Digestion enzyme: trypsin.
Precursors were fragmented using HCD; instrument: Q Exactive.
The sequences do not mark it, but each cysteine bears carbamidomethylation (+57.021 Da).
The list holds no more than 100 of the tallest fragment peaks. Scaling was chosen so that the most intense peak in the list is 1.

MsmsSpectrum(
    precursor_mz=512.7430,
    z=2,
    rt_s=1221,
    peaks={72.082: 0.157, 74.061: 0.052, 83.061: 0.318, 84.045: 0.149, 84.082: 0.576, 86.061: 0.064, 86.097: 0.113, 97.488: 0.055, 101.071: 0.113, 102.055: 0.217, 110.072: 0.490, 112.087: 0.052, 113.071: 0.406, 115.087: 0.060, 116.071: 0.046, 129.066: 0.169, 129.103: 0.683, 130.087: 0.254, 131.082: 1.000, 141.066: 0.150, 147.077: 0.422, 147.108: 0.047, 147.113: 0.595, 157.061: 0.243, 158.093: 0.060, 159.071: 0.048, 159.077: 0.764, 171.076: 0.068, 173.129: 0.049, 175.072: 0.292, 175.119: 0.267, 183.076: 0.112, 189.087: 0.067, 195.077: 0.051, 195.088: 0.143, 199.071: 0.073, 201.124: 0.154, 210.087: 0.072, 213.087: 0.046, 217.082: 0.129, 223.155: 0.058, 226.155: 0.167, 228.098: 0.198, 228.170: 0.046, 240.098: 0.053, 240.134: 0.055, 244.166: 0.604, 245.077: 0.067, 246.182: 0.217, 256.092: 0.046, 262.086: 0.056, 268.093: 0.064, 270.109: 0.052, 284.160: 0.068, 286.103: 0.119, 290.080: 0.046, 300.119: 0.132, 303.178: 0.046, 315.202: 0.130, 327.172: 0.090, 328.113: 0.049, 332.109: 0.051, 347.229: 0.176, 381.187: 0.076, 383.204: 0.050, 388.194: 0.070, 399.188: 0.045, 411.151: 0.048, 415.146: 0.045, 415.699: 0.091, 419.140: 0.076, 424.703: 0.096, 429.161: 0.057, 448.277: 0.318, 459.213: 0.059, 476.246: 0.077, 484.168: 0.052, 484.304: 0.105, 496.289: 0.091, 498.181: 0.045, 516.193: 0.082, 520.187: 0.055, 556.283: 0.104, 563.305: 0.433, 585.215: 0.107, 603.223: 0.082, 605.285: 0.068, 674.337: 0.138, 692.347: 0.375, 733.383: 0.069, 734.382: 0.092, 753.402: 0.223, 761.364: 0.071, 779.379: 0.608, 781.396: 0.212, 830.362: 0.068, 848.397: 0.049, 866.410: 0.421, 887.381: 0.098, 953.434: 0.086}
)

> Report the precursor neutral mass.
It comes to 1023.471 Da, via (m/z − 1.00728) × 2.

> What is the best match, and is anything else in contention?
ASSSEDTTVK (confident, 99%)

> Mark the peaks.
a2 131.082, b2 159.077, y1-H2O 129.103, y7 779.379, y1 147.113, imm(K-NH3) 84.082, y5 563.305, y8 866.410, y6 692.347, y4 448.277, y1-NH3 130.087, imm(E) 102.055, y2 246.182, b3-H2O 228.098, y3 347.229, imm(V) 72.082, b2-H2O 141.066, imm(E-H2O) 84.045, y6-H2O 674.337, y8-H2O++ 424.703, y7-H2O++ 381.187, internal SSED 419.140, y7-H2O 761.364, imm(T) 74.061, internal SED 332.109, y8-H2O 848.397, y2-H2O 228.170

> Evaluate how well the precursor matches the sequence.
m/z (calc) = 512.7433; error = -0.6 ppm.

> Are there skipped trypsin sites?
Zero missed sites.

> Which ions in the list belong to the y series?
y1, y2, y3, y4, y5, y6, y7 and y8.